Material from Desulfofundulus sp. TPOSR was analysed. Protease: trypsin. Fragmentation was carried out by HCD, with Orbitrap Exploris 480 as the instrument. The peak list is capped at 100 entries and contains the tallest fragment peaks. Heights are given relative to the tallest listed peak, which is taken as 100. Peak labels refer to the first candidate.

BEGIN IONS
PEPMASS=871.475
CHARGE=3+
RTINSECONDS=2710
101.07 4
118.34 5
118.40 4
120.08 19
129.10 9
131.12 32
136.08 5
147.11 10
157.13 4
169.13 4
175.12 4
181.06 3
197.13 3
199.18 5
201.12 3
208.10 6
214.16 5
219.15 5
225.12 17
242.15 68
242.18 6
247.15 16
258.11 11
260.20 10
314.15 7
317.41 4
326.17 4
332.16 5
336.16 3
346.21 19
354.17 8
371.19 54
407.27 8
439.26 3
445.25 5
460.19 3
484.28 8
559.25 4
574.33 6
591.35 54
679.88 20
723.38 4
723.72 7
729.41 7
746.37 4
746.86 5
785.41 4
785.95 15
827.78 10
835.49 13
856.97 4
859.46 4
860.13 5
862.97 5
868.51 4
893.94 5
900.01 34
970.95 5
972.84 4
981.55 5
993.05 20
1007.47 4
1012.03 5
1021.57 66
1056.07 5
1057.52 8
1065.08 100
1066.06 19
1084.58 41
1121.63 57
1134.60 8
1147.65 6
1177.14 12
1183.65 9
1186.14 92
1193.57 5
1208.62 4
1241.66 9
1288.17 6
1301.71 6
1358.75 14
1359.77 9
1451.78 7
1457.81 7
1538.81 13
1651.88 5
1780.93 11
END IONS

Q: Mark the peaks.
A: {"y1": 147.11, "y2": 260.20, "y3": 407.27, "y5": 591.35, "y12": 1301.71, "y13": 1358.75, "y13^2": 679.88, "y14": 1457.81, "y14^2": 729.41, "y15^2": 785.95, "y16^2": 835.49, "y17^2": 900.01, "y18^2": 993.05, "y19^2": 1021.57, "y20^2": 1065.08, "y21^2": 1121.63, "y22^2": 1186.14, "b2": 242.15, "b3": 371.19, "b4": 484.28, "b16": 1780.93, "y1-H2O": 129.10, "y5-NH3": 574.33, "y20-H2O^2": 1056.07, "y22-H2O^2": 1177.14, "y23-NH3^2": 1241.66, "b2-NH3": 225.12, "b3-NH3": 354.17, "a2": 214.16, "internal LS": 201.12, "internal QE": 258.11, "internal PSF-H2O": 314.15, "internal PSF": 332.16, "internal IPSF": 445.25, "internal SGWE": 460.19, "immonium Q": 101.07, "immonium F": 120.08}

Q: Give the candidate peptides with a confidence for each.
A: LQELSGWEVLVGPRESAGIPSFLK (99%)

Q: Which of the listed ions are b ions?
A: b2, b3, b4 and b16.

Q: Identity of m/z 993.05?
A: m/z 993.05: y18^2, the last 18 residues (WEVLVGPRESAGIPSFLK), charge 2+.

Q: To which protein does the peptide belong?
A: CO-methylating acetyl-CoA synthase corrinoid iron-sulfur protein large subunit (SAMN02745219_00979, A0A1M6DNA6, Desulfofundulus thermosubterraneus), residues 417 to 440.

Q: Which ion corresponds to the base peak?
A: m/z 1065.08 is assigned as y20^2, that is, the last 20 residues (SGWEVLVGPRESAGIPSFLK), charge 2+.